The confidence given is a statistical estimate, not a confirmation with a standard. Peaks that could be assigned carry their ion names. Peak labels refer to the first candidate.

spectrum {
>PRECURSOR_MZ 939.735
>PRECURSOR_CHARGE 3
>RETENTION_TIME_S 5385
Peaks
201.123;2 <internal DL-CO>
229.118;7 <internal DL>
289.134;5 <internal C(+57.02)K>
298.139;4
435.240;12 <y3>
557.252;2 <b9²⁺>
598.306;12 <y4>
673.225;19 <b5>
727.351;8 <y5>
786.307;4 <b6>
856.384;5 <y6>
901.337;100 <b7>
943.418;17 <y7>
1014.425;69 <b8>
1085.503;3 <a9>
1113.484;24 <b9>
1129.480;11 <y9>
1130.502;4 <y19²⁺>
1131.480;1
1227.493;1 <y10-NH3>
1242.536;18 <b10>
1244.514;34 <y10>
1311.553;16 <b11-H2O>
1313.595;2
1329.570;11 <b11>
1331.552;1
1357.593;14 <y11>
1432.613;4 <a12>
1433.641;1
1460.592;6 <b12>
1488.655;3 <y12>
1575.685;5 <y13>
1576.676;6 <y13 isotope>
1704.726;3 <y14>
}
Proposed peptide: C(+39.99)REEDLDIVESMLDDASEEYC(+57.02)KK
Assignment confidence: 70%
Also possible: none
Precursor neutral mass: 2816.183 Da

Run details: Organism: Arabidopsis thaliana. The sample: strain: Col-0; material: roots; treatment: naphthyl acetic acid; dose: 5 µM; time: 3 days after treatment (17 days growth); medium: 0.3x Murashige and Skoog, 1% sucrose, liquid; extract: anti-GFP co-immunoprecipitation of crosslinked microsomes. The proteins underwent trypsin digestion. Acquisition was done on Q Exactive.